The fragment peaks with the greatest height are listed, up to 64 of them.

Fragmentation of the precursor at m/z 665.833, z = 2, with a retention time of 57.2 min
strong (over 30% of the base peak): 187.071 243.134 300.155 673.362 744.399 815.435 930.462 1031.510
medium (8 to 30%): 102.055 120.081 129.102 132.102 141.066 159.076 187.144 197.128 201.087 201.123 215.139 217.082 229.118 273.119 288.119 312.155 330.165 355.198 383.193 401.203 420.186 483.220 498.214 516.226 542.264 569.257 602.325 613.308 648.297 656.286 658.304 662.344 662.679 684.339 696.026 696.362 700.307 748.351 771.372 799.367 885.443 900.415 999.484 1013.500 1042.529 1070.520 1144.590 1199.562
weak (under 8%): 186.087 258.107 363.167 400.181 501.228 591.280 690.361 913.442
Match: ADLTDAAARNAEL
Probability: 99%
Modified residues: none; Elemental formula: C54H91N17O22; Backbone bonds with an ion: 11 of 12; From protein: Glial fibrillary acidic protein (GFAP, P14136); Protein positions: 262-274; Taxon: Homo sapiens; Precursor neutral mass: 1329.651 Da; Order taken from the database: A1-D2
Fragment assignments: 132.102 -> y1, 602.325 -> y5, 673.362 -> y6, 744.399 -> y7, 815.435 -> y8, 930.462 -> y9, 1031.510 -> y10, 1144.590 -> y11, 187.071 -> b2, 300.155 -> b3, 401.203 -> b4, 516.226 -> b5, 658.304 -> b7, 885.443 -> b9, 999.484 -> b10, 1070.520 -> b11, 1199.562 -> b12, 243.134 -> y2-H2O, 913.442 -> y9-NH3, 1013.500 -> y10-H2O, 383.193 -> b4-H2O, 498.214 -> b5-H2O, 569.257 -> b6-H2O, 591.280 -> b12-H2O²⁺, 159.076 -> a2, 1042.529 -> a11, 186.087 -> int NA, 187.144 -> int LT-CO, 197.128 -> int LT-H2O, 201.087 -> int AE, 201.123 -> int DL-CO, 215.139 -> int LT, 217.082 -> int TD, 229.118 -> int DL, 258.107 -> int DAA, 288.119 -> int TDA, 312.155 -> int DLT-H2O, 330.165 -> int DLT, 102.055 -> Imm-E

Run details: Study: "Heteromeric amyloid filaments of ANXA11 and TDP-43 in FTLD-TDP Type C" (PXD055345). Species sampled: Homo sapiens. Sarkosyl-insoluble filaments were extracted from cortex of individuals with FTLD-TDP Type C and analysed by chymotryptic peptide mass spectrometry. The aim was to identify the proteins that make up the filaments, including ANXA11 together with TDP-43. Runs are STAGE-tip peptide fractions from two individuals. Sarkosyl-insoluble filaments, HFIP disassembly, urea, reduction/alkylation, chymotrypsin digestion, STAGE-tip fractionation (5-60% MeCN), nanoLC C18, Q Exactive Plus, DDA top15. Experimental condition: material: prefrontal cortex, sarkosyl-insoluble filament extract; clinical group: FTLD-TDP type C; extract: sarkosyl-insoluble, chymotrypsin digest; fraction: 1. For digestion, chymotrypsin was used. Tandem mass spectra were obtained on Q Exactive Plus by means of HCD fragmentation.